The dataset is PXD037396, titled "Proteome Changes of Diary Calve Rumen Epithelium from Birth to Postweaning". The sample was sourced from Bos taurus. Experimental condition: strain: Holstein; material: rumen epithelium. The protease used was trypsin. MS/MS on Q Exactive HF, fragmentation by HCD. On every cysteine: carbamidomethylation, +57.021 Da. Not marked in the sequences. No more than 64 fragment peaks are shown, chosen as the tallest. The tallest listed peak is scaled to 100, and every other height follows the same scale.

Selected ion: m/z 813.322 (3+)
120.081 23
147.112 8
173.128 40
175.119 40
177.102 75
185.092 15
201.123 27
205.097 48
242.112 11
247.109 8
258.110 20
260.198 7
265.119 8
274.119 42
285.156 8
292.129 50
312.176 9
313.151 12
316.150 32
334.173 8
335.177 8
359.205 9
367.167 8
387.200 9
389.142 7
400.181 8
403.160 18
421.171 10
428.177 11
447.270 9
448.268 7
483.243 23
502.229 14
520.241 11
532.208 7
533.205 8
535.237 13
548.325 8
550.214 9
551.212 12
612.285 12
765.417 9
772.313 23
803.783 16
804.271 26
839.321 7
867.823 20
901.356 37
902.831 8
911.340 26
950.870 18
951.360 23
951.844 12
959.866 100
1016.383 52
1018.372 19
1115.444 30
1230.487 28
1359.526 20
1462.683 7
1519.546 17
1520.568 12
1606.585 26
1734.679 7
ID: GFSLDPSGASCEDVDECEGNHR
Conf.: 99%
Chemical formula: C96H144N30O41S2
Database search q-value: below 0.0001
Protein match: Fibrillin-1 (FBN1, P98133)
Position in protein: 2555-2576
Neutral mass: 2436.944 Da
Assignments:
120.08: imm(F)
173.13: int SL-CO
175.12: y1+
177.10: a2+
185.09: int PS
201.12: int SL
205.10: b2+
242.11: int PSG
274.12: b3-H2O+
292.13: b3+
312.18: y2+
313.15: int PSGA
316.15: int SLD
387.20: b4-H2O+
400.18: int PSGAS
483.24: y4+
502.23: b5-H2O+
520.24: b5+
612.29: y5+
772.31: y6+
803.78: y13++
839.32: y14++
867.82: y15++
901.36: y7+
902.83: y16-NH3++
911.34: y16++
950.87: y17-H2O++
951.36: y17-NH3++
959.87: y17++
1016.38: y8+
1115.44: y9+
1230.49: y10+
1359.53: y11+
1519.55: y12+
1606.59: y13+